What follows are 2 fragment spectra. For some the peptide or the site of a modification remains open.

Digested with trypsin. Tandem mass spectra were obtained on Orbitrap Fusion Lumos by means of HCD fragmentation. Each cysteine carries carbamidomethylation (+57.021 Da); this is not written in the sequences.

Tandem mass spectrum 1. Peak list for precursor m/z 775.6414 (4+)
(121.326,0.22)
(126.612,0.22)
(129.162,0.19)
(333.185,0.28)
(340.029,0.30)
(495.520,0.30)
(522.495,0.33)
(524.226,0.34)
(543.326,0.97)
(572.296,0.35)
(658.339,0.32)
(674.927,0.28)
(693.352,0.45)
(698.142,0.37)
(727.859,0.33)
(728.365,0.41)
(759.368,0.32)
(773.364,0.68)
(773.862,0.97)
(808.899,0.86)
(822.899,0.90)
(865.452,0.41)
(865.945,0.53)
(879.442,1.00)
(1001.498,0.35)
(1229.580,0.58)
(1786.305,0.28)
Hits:
  RPDGSVIRFDGNACVILNNNSEQPIGTR (confidence 45%)
  RPDGSVIRFDGNACVLLNNNSEQPIGTR (confidence 45%)
Fragment annotation (best match):
| m/z | ion |
|---|---|
| 879.442 | b16++ |
| 543.326 | y5 |
| 773.862 | b14++ isotope |
| 822.899 | b15++ |
| 773.364 | b14++ |
| 1229.580 | y11 |
| 693.352 | b13++ |
| 572.296 | b10++ |
| 1001.498 | y9 |
| 333.185 | y3 |

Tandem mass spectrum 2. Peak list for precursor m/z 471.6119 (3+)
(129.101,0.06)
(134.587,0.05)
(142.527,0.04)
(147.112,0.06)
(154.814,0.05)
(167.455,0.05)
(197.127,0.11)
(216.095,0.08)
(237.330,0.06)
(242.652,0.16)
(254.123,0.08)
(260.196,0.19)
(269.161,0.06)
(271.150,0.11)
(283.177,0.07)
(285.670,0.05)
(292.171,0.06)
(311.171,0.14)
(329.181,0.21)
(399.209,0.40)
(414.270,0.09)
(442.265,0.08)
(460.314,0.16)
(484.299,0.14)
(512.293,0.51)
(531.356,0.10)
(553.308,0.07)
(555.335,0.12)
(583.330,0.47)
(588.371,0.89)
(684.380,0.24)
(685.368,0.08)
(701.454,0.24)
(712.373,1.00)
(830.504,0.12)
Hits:
  NRQIAEIGASLIK (confidence 99%)
Fragment annotation:
| m/z | ion |
|---|---|
| 712.373 | b6 |
| 588.371 | y6 |
| 512.293 | b4 |
| 583.330 | b5 |
| 399.209 | b3 |
| 684.380 | a6 |
| 701.454 | y7 |
| 329.181 | int(IGAS) |
| 260.196 | y2 |
| 460.314 | y4 |
| 484.299 | a4 |
| 555.335 | a5 |
| 830.504 | y8 |
| 271.150 | b2 |
| 531.356 | y5 |
| 216.095 | int(GAS) |
| 442.265 | y9-H2O++ |
| 254.123 | b2-NH3 |
| 129.101 | y1-H2O |
| 292.171 | b5++ |
| 147.112 | y1 |